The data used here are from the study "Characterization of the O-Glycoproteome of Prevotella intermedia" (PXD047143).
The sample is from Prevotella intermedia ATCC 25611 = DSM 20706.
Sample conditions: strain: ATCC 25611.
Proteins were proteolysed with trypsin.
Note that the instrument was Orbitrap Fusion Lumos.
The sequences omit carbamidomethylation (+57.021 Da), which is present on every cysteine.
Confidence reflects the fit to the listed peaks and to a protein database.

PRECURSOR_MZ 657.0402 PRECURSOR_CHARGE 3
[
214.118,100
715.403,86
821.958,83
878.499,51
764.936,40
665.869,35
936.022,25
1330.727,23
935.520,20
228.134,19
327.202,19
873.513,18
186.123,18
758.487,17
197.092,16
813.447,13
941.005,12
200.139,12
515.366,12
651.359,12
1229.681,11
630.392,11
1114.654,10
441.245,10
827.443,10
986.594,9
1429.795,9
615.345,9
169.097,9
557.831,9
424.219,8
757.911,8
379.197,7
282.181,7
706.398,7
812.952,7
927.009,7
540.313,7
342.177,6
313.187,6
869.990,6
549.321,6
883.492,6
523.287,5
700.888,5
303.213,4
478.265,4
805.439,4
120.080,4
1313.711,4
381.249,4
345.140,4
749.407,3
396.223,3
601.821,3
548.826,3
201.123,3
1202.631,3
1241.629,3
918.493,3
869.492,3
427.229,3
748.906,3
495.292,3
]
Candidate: not identified
Measured neutral mass: 1968.099 Da